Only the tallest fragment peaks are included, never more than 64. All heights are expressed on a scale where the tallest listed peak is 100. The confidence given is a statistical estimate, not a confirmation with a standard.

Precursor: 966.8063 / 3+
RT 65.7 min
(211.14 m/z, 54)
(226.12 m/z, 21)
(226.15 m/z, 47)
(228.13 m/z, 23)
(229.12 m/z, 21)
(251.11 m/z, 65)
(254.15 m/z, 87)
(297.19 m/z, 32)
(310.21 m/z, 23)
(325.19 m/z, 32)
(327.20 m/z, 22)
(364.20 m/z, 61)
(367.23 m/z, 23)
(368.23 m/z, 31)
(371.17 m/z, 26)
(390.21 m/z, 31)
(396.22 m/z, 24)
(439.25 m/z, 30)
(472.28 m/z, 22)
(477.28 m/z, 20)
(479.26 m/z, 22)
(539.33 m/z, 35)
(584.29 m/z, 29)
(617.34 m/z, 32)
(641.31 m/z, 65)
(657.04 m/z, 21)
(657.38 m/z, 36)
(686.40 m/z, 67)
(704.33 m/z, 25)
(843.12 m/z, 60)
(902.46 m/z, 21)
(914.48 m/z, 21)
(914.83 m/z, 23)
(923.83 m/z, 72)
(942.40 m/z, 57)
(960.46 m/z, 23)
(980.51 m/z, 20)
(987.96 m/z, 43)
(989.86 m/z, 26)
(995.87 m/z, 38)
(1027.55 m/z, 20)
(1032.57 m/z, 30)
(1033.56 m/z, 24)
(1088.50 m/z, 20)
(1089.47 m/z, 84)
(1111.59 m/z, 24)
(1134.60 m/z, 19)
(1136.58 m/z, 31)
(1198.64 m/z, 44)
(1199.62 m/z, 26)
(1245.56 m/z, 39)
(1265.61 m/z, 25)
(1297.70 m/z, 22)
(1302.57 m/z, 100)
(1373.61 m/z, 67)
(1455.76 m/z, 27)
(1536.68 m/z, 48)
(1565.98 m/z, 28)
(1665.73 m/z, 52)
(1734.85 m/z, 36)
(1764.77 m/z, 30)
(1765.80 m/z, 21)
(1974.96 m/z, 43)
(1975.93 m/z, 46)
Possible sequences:
1. GPVAATINAEPIVEYAGGVFGEDGH[Carbamidomethyl]SQR (more likely than not, 80%)
Fragment ions: {"226.15": "a3", "254.15": "b3", "297.19": "a4", "310.21": "internal PIV", "325.19": "b4", "368.23": "a5", "390.21": "y3", "396.22": "b5", "439.25": "internal EPIV", "479.26": "b6-H2O", "584.29": "y4", "641.31": "y5", "942.40": "y8", "987.96": "y18(2+)", "1089.47": "y9", "1134.60": "b12", "1245.56": "y11", "1302.57": "y12", "1373.61": "y13", "1536.68": "y14", "1665.73": "y15", "1764.77": "y16"}

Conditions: This sample is of Phaeodactylum tricornutum origin. Experimental condition: material: cells. The digesting enzyme was trypsin. The instrument used was Q Exactive Plus.